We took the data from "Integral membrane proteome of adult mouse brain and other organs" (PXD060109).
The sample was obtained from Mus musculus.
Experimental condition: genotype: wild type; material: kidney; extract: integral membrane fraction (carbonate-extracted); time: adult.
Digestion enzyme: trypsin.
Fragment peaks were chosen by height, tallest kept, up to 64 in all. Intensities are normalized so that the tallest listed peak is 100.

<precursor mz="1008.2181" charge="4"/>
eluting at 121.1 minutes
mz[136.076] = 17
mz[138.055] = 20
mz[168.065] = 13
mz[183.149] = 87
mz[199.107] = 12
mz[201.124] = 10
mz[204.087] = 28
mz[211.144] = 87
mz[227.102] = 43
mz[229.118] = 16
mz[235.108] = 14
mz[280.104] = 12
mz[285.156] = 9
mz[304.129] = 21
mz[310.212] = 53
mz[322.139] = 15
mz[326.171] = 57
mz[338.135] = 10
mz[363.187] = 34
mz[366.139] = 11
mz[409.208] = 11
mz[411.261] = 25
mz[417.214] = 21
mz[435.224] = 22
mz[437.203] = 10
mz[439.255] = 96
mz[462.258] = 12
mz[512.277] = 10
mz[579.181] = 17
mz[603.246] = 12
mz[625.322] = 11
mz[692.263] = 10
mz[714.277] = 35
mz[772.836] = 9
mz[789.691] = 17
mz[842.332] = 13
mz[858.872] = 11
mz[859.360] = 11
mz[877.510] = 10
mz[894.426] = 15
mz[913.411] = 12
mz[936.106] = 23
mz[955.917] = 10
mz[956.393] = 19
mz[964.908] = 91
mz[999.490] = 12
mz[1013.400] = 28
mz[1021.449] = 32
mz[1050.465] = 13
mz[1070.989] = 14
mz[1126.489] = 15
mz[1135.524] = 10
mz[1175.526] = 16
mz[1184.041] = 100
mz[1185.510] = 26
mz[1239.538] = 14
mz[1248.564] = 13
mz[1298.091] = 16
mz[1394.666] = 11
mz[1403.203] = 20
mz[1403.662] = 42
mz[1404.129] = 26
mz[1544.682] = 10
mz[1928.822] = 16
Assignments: 363.187: y3+ +SEK; 462.258: y4+ +V; 625.322: y5+ +Y; 913.411: y7+ +C(cam)Q; 1050.465: y8+ +H; 1544.682: y12+; 772.836: y12++; 858.872: y14++ +GD; 1928.822: y16+ +PD; 964.908: y16++; 1021.449: y17++ +L; 1070.989: y18++ +V; 1135.524: y19++ +E; 1184.041: y20++ +P; 789.691: y20+++; 1248.564: y21++ +E; 1298.091: y22++ +V; 235.108: b2+ +YA; 322.139: b3+ +S; 435.224: b4+ +I; 714.277: b6+ +C(triox)Q; 842.332: b7+ +Q; 956.393: b8+ +N; 1013.400: b9+ +G; 1126.489: b10+ +L; 955.917: y16-H2O++; 1175.526: y20-NH3++; 1239.538: y21-H2O++; 1394.666: y24-NH3++; 304.129: b3-H2O+; 417.214: b4-H2O+; 183.149: int. PI-CO; 199.107: int. EP-CO; 201.124: int. SI; 211.144: int. PI; 227.102: int. EP; 229.118: int. VE; 285.156: int. NGL; 310.212: int. LVP; 326.171: int. VEP; 439.255: int. PIVE; 136.076: imm(Y)
Proposed peptide: YASIC(triox)QQNGLVPIVEPEVLPDGDHDLEHC(cam)QYVSEK - fairly high, 85%
Calculated monoisotopic mass: 4028.8408 Da; Source protein: Fructose-bisphosphate aldolase B (Aldob, Q91Y97); Organism: Mus musculus; Precursor neutral mass: 4028.843 Da; Order not fixed by the main ion series: Y1-A2, C5-Q6, V11-I13, P20-D21, G22-D23, H24-E27, C29-Q30, S33-K35